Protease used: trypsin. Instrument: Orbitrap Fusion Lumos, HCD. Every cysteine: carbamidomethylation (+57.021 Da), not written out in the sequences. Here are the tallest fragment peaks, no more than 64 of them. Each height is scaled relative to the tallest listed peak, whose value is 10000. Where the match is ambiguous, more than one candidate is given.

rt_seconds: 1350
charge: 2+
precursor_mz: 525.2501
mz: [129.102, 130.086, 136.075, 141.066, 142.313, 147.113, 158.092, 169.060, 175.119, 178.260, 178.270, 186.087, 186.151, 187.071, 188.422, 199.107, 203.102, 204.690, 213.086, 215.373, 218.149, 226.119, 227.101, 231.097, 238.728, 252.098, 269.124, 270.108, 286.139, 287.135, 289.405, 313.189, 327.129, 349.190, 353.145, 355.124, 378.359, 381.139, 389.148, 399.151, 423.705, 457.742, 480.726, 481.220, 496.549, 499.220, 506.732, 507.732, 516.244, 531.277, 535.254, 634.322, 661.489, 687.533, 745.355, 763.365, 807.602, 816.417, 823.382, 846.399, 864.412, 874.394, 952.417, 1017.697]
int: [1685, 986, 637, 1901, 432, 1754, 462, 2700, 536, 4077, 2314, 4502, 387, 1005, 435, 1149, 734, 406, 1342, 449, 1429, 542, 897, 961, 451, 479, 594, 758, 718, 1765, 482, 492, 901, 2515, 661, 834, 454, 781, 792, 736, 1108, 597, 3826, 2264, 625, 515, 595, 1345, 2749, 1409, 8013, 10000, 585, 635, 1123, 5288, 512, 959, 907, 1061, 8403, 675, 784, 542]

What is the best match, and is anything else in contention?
{"ANTEVGEMAK": "high"}

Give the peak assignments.
129.10 y1-H2O | 130.09 y1-NH3 | 147.11 y1 | 158.09 a2 | 169.06 b2-NH3 | 186.09 b2 | 187.07 internal GE | 203.10 internal TE-CO | 213.09 internal TE-H2O | 218.15 y2 | 231.10 internal TE | 269.12 b3-H2O | 270.11 b3-NH3 | 286.14 internal EVG | 287.14 b3 | 349.19 y3 | 389.15 internal GEMA | 399.15 b4-NH3 | 423.71 y8-H2O 2+ | 480.73 y9-H2O 2+ | 481.22 y9-NH3 2+ | 516.24 precursor-H2O 2+ | 535.25 y5 | 634.32 y6 | 745.36 y7-H2O | 763.37 y7 | 846.40 y8-H2O | 864.41 y8

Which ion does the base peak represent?
Peak m/z 634.322 -> y6: the last 6 residues (VGEMAK), charge 1+.

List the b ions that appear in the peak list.
b2 and b3.